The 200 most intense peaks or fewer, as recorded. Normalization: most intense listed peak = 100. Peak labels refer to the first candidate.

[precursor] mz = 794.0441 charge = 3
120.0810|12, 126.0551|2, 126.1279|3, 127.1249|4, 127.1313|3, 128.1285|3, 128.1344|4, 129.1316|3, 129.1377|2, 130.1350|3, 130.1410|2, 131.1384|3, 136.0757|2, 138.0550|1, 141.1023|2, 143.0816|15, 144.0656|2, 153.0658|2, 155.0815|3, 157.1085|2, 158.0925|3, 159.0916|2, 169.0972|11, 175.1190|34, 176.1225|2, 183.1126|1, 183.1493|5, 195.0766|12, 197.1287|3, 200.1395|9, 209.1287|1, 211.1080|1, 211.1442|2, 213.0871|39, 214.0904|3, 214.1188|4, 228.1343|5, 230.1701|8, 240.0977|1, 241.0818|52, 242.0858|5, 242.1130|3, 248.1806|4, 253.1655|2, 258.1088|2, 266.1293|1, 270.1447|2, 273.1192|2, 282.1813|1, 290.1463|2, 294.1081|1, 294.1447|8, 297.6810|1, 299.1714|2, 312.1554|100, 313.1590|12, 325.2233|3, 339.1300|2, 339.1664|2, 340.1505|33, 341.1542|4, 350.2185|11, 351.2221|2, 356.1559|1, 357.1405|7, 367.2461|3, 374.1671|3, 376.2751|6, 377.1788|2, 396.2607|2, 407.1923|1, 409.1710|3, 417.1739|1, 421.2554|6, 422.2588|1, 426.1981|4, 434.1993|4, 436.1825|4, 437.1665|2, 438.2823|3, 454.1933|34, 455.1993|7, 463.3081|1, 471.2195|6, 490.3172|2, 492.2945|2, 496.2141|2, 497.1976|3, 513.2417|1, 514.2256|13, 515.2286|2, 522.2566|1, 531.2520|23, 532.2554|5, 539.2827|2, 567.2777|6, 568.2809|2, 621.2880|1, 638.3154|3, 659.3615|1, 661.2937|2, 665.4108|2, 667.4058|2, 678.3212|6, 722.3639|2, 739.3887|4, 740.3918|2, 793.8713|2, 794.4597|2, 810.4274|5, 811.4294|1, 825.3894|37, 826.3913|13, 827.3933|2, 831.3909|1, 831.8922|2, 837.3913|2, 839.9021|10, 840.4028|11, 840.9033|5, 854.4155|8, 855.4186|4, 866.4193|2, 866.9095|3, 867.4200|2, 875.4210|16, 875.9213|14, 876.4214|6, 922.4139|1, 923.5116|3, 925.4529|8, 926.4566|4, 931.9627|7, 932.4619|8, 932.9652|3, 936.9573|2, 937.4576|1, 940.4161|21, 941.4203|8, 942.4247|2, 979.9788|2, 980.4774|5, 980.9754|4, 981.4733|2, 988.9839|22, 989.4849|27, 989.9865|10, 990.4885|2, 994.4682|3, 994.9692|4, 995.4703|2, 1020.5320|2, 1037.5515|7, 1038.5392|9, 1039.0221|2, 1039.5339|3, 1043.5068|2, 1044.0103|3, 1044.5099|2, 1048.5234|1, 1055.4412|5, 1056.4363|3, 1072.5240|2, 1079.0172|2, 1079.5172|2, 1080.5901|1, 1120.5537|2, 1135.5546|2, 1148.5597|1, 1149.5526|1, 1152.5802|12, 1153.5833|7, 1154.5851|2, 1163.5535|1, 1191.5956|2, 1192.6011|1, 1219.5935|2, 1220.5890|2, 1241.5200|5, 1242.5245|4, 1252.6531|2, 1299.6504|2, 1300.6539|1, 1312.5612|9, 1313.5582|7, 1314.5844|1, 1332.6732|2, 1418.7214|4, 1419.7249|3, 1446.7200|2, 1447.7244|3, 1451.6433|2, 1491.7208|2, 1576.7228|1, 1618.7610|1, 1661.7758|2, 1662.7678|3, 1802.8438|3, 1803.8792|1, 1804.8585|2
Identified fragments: y1 (175.1190); y2 (290.1463); y3 (377.1788); y4 (434.1993); y5 (531.2520); y5^2 (266.1293); y6 (678.3212); y7 (825.3894); y8 (940.4161); y9 (1055.4412); y10 (1241.5200); y11 (1312.5612); y14^2 (839.9021); y15^2 (875.4210); y16^2 (931.9627); y17^2 (988.9839); y1-18 (157.1085); y1-17 (158.0925); y2-17 (273.1192); y4-17 (417.1739); y5-18 (513.2417); y5-17 (514.2256); y6-17 (661.2937); y8-18 (922.4139); y12-17 (1451.6433); y14-17 (1661.7758); y14-17^2 (831.3909); y15-18^2 (866.4193); y15-17^2 (866.9095); y17-18^2 (979.9788); y17-17^2 (980.4774); b2-64 (241.0818); b3-64 (340.1505); b4-64 (454.1933); b5-64 (567.2777); b6-64 (638.3154); b13-64 (1491.7208); int PGS (242.1130); int IAP (282.1813); int NIA (299.1714); int PGSD (357.1405); int PLR (367.2461); int APLR (438.2823); int PLRAWD (739.3887); immonium F (120.0810); immonium W (159.0916); reporter (126.1279); reporter (127.1249); reporter (127.1313); reporter (128.1285); reporter (128.1344); reporter (129.1316); reporter (129.1377); reporter (130.1350); reporter (130.1410); reporter (131.1384); y1 13C (176.1225); b2-64 13C (242.0858); b3-64 13C (341.1542); b4-64 13C (455.1993); y5-17 13C (515.2286); y5 13C (532.2554); b5-64 13C (568.2809); int PLRAWD 13C (740.3918); y7 13C (826.3913); y7 13C2 (827.3933); y14-17^2 13C (831.8922); y14^2 13C (840.4028); y14^2 13C2 (840.9033); y15^2 13C (875.9213); y15^2 13C2 (876.4214); y16^2 13C (932.4619); y16^2 13C2 (932.9652); y8 13C (941.4203); y8 13C2 (942.4247); y17-17^2 13C (980.9754); y17-17^2 13C2 (981.4733); y17^2 13C (989.4849); y17^2 13C2 (989.9865); y17^2 13C3 (990.4885); y9 13C (1056.4363); y10 13C (1242.5245); y11 13C (1313.5582); y14-17 13C (1662.7678)
Assignment: (ac)-M(ox)DVNIAPLRAWDDFFPGSDR
Est. probability: 0.90
Mods: acetylation on the N-terminus and oxidation on M1
Theoretical neutral mass: 2379.0954 Da
Mass error: +6.3 ppm
Intensity explained: 55%
Bond coverage: 15 of 19
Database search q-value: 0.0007
Protein: PRA1 family protein 3 (ARL6IP5, O75915)
Location: 1-20
Taxon: Homo sapiens
Measured neutral mass: 2379.110 Da

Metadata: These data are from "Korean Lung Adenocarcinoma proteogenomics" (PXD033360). Organism: Homo sapiens. Experimental condition: material: lung tissue; clinical group: never-smoker lung adenocarcinoma without EGFR or ALK alteration; extract: tryptic peptides, high-pH reversed-phase fraction, global proteome; fraction: 13. Proteins were subjected to digestion with trypsin. Instrument used: Q Exactive. Fragmentation used: HCD.